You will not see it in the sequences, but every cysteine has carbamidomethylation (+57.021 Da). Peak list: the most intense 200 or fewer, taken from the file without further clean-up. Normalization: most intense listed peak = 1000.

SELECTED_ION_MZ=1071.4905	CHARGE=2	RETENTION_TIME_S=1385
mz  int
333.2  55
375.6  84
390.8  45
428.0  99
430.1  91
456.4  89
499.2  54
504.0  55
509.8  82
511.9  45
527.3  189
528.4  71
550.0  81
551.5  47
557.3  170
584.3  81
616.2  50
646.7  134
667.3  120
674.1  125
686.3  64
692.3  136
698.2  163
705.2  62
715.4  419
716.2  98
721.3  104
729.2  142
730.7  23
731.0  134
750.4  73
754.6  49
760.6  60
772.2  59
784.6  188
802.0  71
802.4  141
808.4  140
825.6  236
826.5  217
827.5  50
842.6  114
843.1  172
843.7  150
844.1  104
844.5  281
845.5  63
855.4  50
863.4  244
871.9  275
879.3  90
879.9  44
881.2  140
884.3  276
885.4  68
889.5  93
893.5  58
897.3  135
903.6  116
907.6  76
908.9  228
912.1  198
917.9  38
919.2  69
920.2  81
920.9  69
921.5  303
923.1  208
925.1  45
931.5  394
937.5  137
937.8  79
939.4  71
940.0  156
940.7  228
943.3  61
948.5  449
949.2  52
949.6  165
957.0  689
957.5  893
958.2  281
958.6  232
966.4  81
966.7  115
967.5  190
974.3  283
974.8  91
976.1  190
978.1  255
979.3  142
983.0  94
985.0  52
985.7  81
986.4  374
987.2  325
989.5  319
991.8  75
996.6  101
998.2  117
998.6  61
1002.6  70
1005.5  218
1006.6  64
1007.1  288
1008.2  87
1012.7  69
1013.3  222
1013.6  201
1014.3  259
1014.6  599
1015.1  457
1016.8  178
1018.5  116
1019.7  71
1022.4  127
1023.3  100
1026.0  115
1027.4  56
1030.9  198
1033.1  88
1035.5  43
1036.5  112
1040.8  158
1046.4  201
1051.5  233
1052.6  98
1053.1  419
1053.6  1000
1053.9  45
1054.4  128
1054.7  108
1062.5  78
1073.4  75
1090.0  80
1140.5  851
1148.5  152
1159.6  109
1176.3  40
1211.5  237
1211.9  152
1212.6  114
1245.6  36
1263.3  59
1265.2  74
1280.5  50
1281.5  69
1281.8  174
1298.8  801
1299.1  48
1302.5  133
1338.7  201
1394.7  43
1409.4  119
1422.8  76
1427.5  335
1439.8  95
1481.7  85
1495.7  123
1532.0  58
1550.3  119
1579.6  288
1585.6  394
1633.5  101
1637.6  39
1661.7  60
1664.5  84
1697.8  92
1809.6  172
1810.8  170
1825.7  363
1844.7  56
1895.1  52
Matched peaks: 333.2 = y3 | 721.3 = y7 | 879.3 = y9 | 966.4 = y10 | 1053.6 = y11 | 527.3 = y11++ | 1140.5 = y12 | 1211.5 = y13 | 1298.8 = y14 | 1427.5 = y15 | 1585.6 = y17 | 986.4 = y20++ | 1015.1 = y21++ | 557.3 = b5 | 715.4 = b7 | 844.5 = b8 | 931.5 = b9 | 1002.6 = b10 | 1579.6 = b17 | 1035.5 = y11-H2O | 1280.5 = y14-H2O | 1159.6 = b12-NH3 | 1245.6 = b13-H2O | 1302.5 = b14-H2O | 616.2 = a6 | 903.6 = a9 | 1062.5 = precursor-H2O++ | 716.2 = b7 13C | 845.5 = b8 13C
Hits:
#1 LGKEESAESASSSGTGTTEGEK, confident, 99%
Calculated mass: 2140.9608 Da | Error: +2.6 ppm | Share of listed intensity explained: 27% | Bond coverage: 13 of 21 | Observed mass: 2140.966 Da | Residues whose order the peaks leave open: K3-E5, S6-A7, G14-T15, G16-T17, T18-E19, G20-K22

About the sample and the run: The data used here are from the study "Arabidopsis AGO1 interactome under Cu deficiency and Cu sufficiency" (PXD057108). Species sampled: Arabidopsis thaliana. Recorded for this sample: strain: Col-0; material: seedlings; time: 12 days growth; extract: Strep-Tactin affinity purification of TST-AGO1 complexes. Protein cleavage by trypsin. Instrument: Orbitrap Fusion; fragmentation: CID. Expect fragment mass errors of up to 0.5 m/z.